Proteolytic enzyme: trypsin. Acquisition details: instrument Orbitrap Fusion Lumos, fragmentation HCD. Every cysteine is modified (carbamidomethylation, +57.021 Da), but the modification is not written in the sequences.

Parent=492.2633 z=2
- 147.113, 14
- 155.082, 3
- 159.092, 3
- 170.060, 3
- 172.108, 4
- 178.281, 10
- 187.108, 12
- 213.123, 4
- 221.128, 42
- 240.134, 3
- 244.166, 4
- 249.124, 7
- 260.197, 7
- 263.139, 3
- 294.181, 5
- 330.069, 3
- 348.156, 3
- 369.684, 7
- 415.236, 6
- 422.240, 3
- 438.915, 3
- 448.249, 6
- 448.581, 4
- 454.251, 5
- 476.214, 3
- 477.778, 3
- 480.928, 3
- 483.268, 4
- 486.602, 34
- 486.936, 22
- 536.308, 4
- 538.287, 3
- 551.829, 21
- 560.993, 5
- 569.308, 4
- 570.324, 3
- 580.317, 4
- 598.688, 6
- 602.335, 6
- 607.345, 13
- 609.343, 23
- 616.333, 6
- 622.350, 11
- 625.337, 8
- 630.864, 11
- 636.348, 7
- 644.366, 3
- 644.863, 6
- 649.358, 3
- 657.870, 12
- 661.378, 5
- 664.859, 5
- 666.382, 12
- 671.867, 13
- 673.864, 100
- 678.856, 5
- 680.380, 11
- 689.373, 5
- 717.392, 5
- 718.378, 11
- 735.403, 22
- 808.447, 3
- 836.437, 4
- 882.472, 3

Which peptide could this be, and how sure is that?
  TFQAFELK, 99%

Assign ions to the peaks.
221.128: a2 | 735.403: y6 | 147.113: y1 | 607.345: y5 | 718.378: y6-NH3 | 249.124: b2 | 260.197: y2 | 717.392: y6-H2O | 536.308: y4 | 882.472: y7 | 348.156: internal AFE | 476.214: internal QAFE

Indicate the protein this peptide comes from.
Zinc finger C3H1 domain-containing protein (ZFC3H1, O60293, Homo sapiens), residues 295 to 302; the same sequence is also encoded elsewhere (other genes: 1).

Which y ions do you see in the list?
y1, y2, y4, y5, y6 and y7.

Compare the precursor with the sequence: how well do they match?
We calculate m/z 492.2635, so the error is -0.3 ppm.